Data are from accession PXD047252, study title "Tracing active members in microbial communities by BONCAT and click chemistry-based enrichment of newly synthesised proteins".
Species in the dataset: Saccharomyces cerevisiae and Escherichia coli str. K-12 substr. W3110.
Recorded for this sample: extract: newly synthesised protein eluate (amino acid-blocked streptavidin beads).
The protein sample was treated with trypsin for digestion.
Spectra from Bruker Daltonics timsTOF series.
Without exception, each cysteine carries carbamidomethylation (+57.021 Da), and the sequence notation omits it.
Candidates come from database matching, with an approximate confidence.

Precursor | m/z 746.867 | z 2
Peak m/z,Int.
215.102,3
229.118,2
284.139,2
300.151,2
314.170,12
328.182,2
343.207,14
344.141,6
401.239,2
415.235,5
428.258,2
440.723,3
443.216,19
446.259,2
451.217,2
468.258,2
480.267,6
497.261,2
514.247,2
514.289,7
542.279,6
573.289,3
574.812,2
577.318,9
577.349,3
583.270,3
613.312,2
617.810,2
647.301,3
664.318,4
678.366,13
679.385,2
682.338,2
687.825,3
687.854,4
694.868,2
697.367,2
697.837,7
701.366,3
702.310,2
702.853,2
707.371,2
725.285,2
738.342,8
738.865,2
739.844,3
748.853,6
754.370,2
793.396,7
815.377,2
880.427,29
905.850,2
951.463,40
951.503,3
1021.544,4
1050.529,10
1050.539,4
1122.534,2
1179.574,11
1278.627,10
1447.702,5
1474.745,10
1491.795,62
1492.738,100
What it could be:
1) VDVEVASDTPHPAR (prob. 0.99)
Modifications: none
Bond coverage: 10 of 13
Protein's organism: Escherichia coli
Precursor neutral mass: 1491.719 Da
Termini: one end was not made by the enzyme
Residues the ladder does not order: V1-D2, P12-R14
Assigned peaks: {"b2": 215.102, "b3": 314.170, "y3": 343.207, "y8^2": 440.723, "b4": 443.216, "y4": 480.267, "a5": 514.289, "b5": 542.279, "y5": 577.318, "b6": 613.312, "y6": 678.366, "b7-H2O": 682.338, "y7": 793.396, "b8": 815.377, "y8": 880.427, "y9": 951.463, "y10": 1050.529, "y11": 1179.574, "y12": 1278.627, "precursor": 1492.738}